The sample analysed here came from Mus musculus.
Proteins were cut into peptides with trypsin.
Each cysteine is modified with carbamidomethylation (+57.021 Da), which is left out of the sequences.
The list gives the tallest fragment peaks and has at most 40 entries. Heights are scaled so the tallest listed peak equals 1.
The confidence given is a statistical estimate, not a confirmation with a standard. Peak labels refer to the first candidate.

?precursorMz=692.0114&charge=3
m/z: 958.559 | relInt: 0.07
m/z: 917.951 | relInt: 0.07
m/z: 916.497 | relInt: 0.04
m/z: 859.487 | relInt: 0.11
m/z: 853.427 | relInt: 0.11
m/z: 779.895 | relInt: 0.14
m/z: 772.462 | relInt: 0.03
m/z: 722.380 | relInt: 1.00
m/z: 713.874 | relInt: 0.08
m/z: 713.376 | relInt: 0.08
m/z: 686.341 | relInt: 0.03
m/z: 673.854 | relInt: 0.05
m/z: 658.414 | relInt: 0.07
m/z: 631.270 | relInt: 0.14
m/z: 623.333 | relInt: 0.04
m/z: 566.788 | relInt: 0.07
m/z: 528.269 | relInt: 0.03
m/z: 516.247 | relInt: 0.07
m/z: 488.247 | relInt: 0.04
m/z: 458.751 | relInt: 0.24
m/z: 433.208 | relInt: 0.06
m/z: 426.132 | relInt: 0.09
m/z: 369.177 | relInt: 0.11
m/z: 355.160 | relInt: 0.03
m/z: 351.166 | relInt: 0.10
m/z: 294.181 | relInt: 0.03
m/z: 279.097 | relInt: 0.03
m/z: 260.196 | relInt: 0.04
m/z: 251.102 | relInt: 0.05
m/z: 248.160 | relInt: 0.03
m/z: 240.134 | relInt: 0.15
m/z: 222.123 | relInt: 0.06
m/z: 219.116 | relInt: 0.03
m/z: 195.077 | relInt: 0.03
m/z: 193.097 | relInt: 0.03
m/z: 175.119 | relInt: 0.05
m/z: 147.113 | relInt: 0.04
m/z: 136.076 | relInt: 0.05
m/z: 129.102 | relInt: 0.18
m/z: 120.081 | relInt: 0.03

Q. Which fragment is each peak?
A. [(175.119, "y1 +R"), (916.497, "y9"), (458.751, "y9++"), (566.788, "y11++ +TD"), (623.333, "y12++ +I"), (673.854, "y13++ +T"), (722.380, "y14++ +P"), (779.895, "y15++ +D"), (853.427, "y16++ +F"), (917.951, "y17++ +E"), (240.134, "b2 +(-17.03)-QK"), (369.177, "b3 +E"), (516.247, "b4 +F"), (631.270, "b5 +D"), (713.376, "y14-H2O++"), (713.874, "y14-NH3++"), (222.123, "b2-H2O"), (351.166, "b3-H2O"), (488.247, "a4"), (686.341, "parent-NH3+++"), (528.269, "int. PTITD"), (120.081, "imm(F)")]

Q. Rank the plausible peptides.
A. (-17.03)-QKEFDPTITDGSLSGPSRR
Confidence in the match: 0.99
Other contenders: none

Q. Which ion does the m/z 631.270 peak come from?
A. The ion observed at m/z 631.270 is b5. It represents the first 5 residues (QKEFD), charge 1+.

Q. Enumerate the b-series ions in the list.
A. b2, b3, b4 and b5.

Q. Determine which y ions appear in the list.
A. y1, y9, y11, y12, y13, y14, y15, y16 and y17.

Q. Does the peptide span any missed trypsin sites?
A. 2 in total, after K2 and R18.